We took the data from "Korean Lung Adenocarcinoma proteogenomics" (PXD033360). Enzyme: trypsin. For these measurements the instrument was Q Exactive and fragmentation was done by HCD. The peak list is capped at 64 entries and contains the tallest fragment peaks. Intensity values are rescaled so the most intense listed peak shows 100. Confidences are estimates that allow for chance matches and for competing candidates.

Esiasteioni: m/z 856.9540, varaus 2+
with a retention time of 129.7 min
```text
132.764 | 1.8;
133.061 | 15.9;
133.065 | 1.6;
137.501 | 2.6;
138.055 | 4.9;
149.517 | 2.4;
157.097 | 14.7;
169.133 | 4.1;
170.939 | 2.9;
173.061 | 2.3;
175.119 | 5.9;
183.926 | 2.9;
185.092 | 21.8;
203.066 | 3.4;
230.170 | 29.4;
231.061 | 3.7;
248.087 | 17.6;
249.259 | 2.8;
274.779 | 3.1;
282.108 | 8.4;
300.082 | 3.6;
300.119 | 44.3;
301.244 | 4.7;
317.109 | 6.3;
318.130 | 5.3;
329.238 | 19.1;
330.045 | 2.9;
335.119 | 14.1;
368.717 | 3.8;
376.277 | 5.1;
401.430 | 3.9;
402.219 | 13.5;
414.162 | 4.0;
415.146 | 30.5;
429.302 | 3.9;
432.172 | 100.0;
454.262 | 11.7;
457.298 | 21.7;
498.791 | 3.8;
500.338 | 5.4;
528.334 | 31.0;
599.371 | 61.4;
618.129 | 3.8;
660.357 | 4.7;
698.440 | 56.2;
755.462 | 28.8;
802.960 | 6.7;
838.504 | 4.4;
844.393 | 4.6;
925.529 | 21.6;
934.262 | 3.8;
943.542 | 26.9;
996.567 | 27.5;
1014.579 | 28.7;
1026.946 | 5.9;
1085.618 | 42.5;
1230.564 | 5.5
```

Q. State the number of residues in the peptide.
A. The peptide has 16 residues.

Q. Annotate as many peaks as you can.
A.
mz,ion
133.061,y1
248.087,y2
335.119,y3
432.172,y4
329.238,b1
457.298,b2
528.334,b3
599.371,b4
698.440,b5
755.462,b6
943.542,b8
1014.579,b9
1085.618,b10
231.061,y2-NH3
317.109,y3-H2O
414.162,y4-H2O
415.146,y4-NH3
838.504,b7-H2O
925.529,b8-H2O
996.567,b9-H2O
301.244,a1
429.302,a2
500.338,a3
157.097,internal VG
185.092,internal PS
203.066,internal SD
282.108,internal PSD-H2O
300.119,internal PSD
230.170,intact tag

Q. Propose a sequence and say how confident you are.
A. (+229.16)-VQAAVGTSAAPVPSDN (near certain)

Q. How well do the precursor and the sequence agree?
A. The m/z should be 856.9545 in theory, so the error is -0.5 ppm.